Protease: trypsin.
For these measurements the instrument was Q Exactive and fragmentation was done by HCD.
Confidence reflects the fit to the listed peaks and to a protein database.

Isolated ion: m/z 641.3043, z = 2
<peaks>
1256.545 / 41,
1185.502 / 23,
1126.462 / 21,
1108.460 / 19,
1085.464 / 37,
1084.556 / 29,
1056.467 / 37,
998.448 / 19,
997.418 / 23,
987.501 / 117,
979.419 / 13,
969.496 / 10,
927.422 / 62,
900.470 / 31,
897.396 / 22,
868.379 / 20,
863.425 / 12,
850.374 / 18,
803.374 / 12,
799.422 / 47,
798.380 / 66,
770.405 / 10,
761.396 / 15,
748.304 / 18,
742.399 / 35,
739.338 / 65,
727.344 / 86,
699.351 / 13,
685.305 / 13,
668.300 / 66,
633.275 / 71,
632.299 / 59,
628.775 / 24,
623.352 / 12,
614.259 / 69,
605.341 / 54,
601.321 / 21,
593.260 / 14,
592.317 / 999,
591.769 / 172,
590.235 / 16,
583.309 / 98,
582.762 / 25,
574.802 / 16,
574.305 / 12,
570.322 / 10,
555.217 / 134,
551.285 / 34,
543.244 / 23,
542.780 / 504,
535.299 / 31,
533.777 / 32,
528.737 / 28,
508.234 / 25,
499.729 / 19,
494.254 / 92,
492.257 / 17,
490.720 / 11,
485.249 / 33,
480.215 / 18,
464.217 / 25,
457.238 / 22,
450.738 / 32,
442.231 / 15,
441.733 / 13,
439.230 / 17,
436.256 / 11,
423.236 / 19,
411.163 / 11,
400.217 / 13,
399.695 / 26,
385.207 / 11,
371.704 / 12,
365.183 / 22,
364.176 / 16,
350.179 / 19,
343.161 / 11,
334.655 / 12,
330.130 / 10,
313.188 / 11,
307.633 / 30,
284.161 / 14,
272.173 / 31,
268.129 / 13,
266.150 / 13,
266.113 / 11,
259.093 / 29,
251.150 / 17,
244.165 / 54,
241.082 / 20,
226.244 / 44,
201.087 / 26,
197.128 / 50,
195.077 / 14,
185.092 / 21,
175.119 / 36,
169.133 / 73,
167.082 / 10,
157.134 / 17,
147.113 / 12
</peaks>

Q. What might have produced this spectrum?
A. VPSTGHLS[Phospho]FTR - secure, 98%

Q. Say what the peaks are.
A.
592.317: precursor-H3PO4++
542.780: y_10-H3PO4++
591.769: y_10++
987.501: y_9-H3PO4+
494.254: y_9-H3PO4++
169.133: a_2+
632.299: precursor-H2O++
605.341: y_5-H3PO4+
197.128: b_2+
799.422: y_7-H3PO4+
175.119: y_1+
742.399: y_6-H3PO4+
450.738: y_8-H3PO4++
900.470: y_8-H3PO4+
1084.556: y_10-H3PO4+
582.762: y_10-H2O++
543.244: y_9++
897.396: y_7+
185.092: internal PS
998.448: y_8+
499.729: y_8++
423.236: y_3+
251.150: internal HL
492.257: y_4-H3PO4+
590.235: y_4+
761.396: b_8-H3PO4+
442.231: b_5+
284.161: b_3+
266.150: b_3-H2O+
400.217: y_7-H3PO4++
685.305: y_5-H2O+
371.704: y_6-H3PO4++
385.207: b_4+
343.161: y_5-H2O++
490.720: y_8-H2O++
167.082: internal PS-H2O

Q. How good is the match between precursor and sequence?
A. The calculated m/z equals 641.3030; accordingly, the error equals +2.0 ppm.